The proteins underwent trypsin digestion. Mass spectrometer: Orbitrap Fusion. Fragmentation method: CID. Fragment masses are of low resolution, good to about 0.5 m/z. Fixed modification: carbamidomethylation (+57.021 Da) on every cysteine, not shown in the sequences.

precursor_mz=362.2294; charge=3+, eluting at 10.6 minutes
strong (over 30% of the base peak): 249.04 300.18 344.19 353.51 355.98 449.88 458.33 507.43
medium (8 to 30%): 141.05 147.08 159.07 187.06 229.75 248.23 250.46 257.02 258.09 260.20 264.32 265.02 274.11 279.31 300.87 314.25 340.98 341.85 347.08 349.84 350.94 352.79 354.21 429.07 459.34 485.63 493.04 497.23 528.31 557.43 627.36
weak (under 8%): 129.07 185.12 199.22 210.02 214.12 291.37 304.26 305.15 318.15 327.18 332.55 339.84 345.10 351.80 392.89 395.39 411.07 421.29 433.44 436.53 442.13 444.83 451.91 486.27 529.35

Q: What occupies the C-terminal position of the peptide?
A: Lysine (K).

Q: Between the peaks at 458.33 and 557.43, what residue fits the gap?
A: The gap is 99.10, which matches valine (V), residue mass 99.07.

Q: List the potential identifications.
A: ADGKGVVVVIK
Assignment confidence: 0.99

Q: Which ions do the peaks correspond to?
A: 449.88 y9(2+), 458.33 y4, 507.43 y10(2+), 300.18 y9(3+), 314.25 b7(2+), 627.36 b7, 528.31 b6, 279.31 y5(2+), 265.02 b6(2+), 354.21 b4-H2O, 459.34 y4 iso1, 187.06 b2, 147.08 y1, 260.20 y2, 429.07 b5, 159.07 a2, 557.43 y5, 421.29 y8(2+), 529.35 b6 iso1, 129.07 y1-H2O

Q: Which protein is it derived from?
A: Large ribosomal subunit protein eL28 (RPL28, P46779), residues 55 to 65.